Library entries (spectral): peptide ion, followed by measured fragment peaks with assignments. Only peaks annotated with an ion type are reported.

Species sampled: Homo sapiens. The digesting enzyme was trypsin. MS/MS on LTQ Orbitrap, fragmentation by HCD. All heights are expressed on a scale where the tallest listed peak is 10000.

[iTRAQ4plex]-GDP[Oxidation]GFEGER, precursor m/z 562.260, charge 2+
	112.087 380 "Imm-R-NH3"
	120.081 835 "Imm-F"
	143.081 442 "int(P[Oxidation]G-CO)"
	145.108 515 "whole tag"
	158.092 868 "y1-NH3"
	171.076 635 "int(P[Oxidation]G)"
	175.119 1858 "y1"
	187.071 201 "int(EG)"
	202.130 1325 "b1"
	277.118 205 "int(FE)"
	317.158 9381 "b2"
	344.156 293 "y3-NH3"
	361.183 3315 "y3"
	404.185 209 "y7^2"
	430.206 174 "b3"
	447.186 399 "int(P[Oxidation]GFE)"
	472.214 317 "y4-H2O"
	473.196 294 "y4-NH3"
	487.227 1124 "b4"
	490.225 585 "y4"
	504.207 232 "int(P[Oxidation]GFEG)"
	553.253 340 "precursor-H2O^2"
	606.301 961 "a5"
	633.250 281 "int(P[Oxidation]GFEGE)"
	634.297 1105 "b5"
	637.295 441 "y5"
	694.315 880 "y6"
	735.345 186 "a6"
	763.337 1151 "b6"
	789.352 259 "y7-H2O"
	790.338 349 "y7-NH3"
	807.362 10000 "y7"
	820.360 274 "b7"
	922.391 180 "y8"
	949.403 320 "b8"
Reliability: high